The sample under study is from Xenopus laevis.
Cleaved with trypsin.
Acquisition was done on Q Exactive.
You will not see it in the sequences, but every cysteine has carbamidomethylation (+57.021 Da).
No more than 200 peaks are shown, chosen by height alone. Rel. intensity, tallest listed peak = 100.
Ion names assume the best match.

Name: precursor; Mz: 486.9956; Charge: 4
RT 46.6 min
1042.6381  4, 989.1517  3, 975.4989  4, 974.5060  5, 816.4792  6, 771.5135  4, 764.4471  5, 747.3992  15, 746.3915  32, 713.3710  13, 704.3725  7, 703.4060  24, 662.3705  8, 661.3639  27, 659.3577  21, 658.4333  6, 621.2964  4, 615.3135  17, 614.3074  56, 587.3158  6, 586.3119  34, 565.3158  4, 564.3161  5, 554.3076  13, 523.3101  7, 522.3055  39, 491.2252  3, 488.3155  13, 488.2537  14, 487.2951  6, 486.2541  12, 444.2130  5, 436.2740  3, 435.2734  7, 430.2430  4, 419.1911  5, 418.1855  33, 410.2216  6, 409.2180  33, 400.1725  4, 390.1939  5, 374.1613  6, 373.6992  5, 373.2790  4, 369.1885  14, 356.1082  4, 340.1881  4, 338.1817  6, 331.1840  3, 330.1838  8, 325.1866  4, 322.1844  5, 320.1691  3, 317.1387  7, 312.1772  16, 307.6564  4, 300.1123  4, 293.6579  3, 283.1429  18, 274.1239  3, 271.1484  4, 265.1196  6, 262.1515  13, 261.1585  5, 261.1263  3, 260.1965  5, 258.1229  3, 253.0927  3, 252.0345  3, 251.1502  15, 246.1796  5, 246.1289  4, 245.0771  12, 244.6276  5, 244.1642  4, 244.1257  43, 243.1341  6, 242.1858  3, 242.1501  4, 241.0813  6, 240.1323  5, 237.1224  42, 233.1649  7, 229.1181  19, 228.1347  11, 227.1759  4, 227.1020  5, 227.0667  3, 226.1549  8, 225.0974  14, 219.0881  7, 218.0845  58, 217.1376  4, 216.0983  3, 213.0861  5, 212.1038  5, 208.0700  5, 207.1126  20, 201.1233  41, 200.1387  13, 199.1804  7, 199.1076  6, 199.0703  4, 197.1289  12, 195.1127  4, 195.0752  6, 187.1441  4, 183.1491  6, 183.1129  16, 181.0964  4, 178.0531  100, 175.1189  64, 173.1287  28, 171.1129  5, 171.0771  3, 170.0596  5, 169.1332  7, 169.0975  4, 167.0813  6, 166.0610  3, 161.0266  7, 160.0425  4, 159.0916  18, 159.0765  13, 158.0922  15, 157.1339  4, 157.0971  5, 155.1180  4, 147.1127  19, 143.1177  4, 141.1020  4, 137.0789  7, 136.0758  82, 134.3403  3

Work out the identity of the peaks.
  158.0922 y1-NH3
  175.1189 y1
  258.1229 b4++
  262.1515 y2
  300.1123 b2-NH3
  307.6564 b5++
  317.1387 b2
  320.1691 LSH-H2O internal
  330.1838 y5++
  338.1817 LSH internal
  373.6992 y6++
  390.1939 a3
  400.1725 b3-H2O
  409.2180 y3
  410.2216 y3 iso1
  418.1855 b3
  419.1911 b3 iso1
  430.2430 y7++
  522.3055 y4
  523.3101 y4 iso1
  586.3119 a5
  587.3158 a5 iso1
  614.3074 b5
  615.3135 b5 iso1
  659.3577 y5
  713.3710 b6
  746.3915 y6
  747.3992 y6 iso1
  974.5060 y8

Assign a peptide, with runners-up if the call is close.
CRTPVVEEDLSHLFSR
Probability correct: 99%

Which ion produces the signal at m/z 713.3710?
That's b6 at m/z 713.3710, in other words the first 6 residues (CRTPVV), charge 1+.